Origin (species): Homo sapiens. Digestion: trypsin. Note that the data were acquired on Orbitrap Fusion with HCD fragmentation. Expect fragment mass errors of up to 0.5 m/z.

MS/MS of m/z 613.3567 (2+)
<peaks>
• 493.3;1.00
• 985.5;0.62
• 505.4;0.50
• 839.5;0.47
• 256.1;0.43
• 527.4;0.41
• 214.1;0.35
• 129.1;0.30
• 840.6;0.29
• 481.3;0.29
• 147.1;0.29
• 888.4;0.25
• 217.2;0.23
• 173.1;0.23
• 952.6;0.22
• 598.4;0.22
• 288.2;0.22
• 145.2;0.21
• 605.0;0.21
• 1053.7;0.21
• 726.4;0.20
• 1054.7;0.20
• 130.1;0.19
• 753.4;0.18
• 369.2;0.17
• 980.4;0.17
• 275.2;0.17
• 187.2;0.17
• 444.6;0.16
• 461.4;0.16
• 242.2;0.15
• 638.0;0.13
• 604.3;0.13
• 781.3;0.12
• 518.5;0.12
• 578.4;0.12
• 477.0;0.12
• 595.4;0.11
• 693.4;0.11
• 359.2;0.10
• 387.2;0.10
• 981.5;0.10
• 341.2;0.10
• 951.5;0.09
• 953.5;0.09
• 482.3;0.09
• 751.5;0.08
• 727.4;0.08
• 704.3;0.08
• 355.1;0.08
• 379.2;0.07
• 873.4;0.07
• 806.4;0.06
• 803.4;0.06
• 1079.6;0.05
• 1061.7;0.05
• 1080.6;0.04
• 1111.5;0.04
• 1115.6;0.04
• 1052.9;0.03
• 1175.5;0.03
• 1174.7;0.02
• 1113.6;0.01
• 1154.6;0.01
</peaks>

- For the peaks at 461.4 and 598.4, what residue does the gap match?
  Difference 137.0, in line with histidine (H) (residue mass 137.1).

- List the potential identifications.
  * ATTILQHWKK | secure

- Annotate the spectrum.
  [(129.1, "y1-H2O"), (145.2, "a2"), (147.1, "y1"), (173.1, "b2"), (256.1, "b3-H2O"), (275.2, "y2"), (359.2, "a4"), (369.2, "b4-H2O"), (387.2, "b4"), (461.4, "y3"), (477.0, "y7^2"), (518.5, "y8-H2O^2"), (527.4, "y8^2"), (598.4, "y4"), (604.3, "precursor-H2O^2"), (726.4, "y5"), (727.4, "y5+i"), (839.5, "y6"), (840.6, "y6+i"), (951.5, "b8"), (952.6, "y7"), (953.5, "y7+i"), (1053.7, "y8"), (1061.7, "b9-H2O"), (1079.6, "b9"), (1154.6, "y9")]